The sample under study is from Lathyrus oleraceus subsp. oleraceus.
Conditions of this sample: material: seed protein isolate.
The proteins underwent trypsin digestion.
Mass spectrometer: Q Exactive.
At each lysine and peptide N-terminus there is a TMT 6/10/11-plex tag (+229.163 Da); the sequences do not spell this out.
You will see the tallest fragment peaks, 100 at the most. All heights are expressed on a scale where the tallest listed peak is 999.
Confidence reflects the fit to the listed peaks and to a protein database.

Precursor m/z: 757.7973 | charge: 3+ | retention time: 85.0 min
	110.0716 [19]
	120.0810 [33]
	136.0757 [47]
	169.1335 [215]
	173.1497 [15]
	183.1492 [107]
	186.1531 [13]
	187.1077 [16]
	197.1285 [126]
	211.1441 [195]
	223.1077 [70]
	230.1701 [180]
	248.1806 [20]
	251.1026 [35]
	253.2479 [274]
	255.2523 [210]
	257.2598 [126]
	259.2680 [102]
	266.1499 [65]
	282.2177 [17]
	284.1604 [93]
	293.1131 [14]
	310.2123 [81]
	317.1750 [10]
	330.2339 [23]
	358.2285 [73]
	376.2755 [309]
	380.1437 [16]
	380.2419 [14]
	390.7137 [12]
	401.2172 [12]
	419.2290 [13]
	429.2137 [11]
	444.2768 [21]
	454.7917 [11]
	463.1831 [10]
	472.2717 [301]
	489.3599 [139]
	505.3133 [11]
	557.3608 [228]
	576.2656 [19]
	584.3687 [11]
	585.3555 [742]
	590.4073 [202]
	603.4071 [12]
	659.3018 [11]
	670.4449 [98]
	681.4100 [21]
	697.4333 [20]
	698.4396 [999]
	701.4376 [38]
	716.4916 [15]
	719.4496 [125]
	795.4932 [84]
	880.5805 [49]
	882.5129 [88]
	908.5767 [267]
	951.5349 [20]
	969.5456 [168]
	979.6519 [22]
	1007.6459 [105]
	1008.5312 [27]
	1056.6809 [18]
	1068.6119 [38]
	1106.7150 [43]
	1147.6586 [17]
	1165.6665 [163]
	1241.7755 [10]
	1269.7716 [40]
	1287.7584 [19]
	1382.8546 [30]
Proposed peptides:
1. QNLIPLVVPVSYETLK [firm, 99%]
Modifications: only the fixed ones
Calculated monoisotopic mass: 2270.3656 Da
Matched intensity: 83%
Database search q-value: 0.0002
Protein: Protein disulfide-isomerase 5-2 (KIW84_065079, A0A9D4WEF3)
Protein positions: 232-247
Taxon: Pisum sativum
Observed mass: 2270.370 Da
Assignments: 376.28 = y1 +K, 489.36 = y2 +L, 590.41 = y3 +T, 719.45 = y4 +E, 882.51 = y5 +Y, 969.55 = y6 +S, 1068.61 = y7 +V, 1165.67 = y8 +P, 358.23 = b1 +Q, 472.27 = b2 +N, 585.36 = b3 +L, 698.44 = b4 +I, 795.49 = b5 +P, 908.58 = b6 +L, 1007.65 = b7 +V, 1106.72 = b8 +V, 701.44 = y4-H2O, 951.53 = y6-H2O, 1147.66 = y8-H2O, 681.41 = b4-NH3, 330.23 = a1, 444.28 = a2, 557.36 = a3, 670.44 = a4, 880.58 = a6, 979.65 = a7, 169.13 = internal VP-CO, 183.15 = internal IP-CO, 187.11 = internal VS, 197.13 = internal VP, 211.14 = internal IP, 223.11 = internal SY-CO, 251.10 = internal SY, 266.15 = internal PVS-H2O, 284.16 = internal PVS, 293.11 = internal YE, 310.21 = internal PLV, 380.14 = internal SYE, 576.27 = internal PVSYE, 136.08 = imm. Y, 230.17 = intact tag